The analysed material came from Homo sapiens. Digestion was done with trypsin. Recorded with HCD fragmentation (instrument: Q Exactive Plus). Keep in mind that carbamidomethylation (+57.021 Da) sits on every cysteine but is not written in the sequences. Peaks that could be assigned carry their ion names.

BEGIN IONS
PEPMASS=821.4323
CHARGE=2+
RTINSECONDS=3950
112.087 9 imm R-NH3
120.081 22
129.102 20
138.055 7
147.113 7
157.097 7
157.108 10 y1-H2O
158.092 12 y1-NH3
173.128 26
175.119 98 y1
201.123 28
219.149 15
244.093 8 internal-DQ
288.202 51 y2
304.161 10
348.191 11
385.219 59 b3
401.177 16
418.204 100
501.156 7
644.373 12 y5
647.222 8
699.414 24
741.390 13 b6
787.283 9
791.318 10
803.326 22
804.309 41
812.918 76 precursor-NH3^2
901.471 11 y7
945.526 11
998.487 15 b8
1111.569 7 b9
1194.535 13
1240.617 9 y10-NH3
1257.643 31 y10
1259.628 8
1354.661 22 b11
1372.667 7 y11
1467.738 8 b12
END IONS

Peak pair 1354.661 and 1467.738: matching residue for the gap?
The spacing of 113.077 matches leucine or isoleucine (L/I), whose residue mass is 113.084.

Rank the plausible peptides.
RLDQVEQELNELR
Confidence in the match: 0.99
Next best: none close

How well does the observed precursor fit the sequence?
Compared with the calculated m/z (821.4314), the error amounts to +1.1 ppm.

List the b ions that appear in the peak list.
b3, b6, b8, b9, b11 and b12.

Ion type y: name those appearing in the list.
y1, y2, y5, y7, y10 and y11.

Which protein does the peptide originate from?
Structural maintenance of chromosomes protein 3 (SMC3, Q9UQE7), residues 839 to 851.